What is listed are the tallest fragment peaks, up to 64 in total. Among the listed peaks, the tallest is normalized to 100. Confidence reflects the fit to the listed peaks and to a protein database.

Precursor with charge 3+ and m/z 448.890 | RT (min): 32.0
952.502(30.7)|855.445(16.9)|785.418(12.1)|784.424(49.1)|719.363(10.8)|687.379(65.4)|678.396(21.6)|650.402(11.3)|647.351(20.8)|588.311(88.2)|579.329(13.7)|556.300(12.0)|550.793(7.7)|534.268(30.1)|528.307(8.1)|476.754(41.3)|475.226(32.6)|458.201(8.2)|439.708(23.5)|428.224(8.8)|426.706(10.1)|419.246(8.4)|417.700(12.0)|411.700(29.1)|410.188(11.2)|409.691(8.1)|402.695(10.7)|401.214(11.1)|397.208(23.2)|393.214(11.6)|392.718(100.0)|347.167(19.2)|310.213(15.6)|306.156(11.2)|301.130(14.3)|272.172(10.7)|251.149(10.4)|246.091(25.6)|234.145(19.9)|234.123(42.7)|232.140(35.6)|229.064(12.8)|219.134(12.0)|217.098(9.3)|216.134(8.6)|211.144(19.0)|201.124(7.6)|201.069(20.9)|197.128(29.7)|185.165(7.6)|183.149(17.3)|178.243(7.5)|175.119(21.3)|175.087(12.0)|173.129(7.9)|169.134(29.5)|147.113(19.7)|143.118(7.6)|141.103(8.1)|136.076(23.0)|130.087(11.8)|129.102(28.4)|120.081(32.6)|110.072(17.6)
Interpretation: MNFPAHLHYSK
Confidence: 99%
Also possible: none in contention
Mods: none
Theoretical neutral mass: 1343.6445 Da
Share of listed intensity explained: 31%
Bonds covered: 8 of 10
Taxon: Neomoorella thermoacetica
Order taken from the database: M1-N2, A5-H6
Ions assigned:
y1 +K	147.113
y2 +S	234.145
y3 +Y	397.208
y4 +H	534.268
y5 +L	647.351
y7 +AH	855.445
y7++	428.224
y8 +P	952.502
y8++	476.754
b2 +MN	246.091
y1-H2O	129.102
y1-NH3	130.087
y2-H2O	216.134
b2-NH3	229.064
int PAH	306.156
int PAHLH	556.300
int PAHLHY	719.363
imm H	110.072
imm F	120.081
imm Y	136.076
Probable second peptide in the scan: LPVIQDGR [z=2] - y1 175.119, b2 211.144, y2 232.140, b3 310.213, y3 347.167, y4 475.226, y5 588.311, y6 687.379

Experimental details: The specimen is from Moorella thermoacetica ATCC 39073. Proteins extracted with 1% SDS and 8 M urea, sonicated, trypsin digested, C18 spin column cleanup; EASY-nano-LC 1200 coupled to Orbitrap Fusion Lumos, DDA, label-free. Experimental condition: strain: ATCC 39073. Proteins were digested with trypsin. The peptide ions were fragmented by HCD; the mass spectrometer was Orbitrap Fusion Lumos.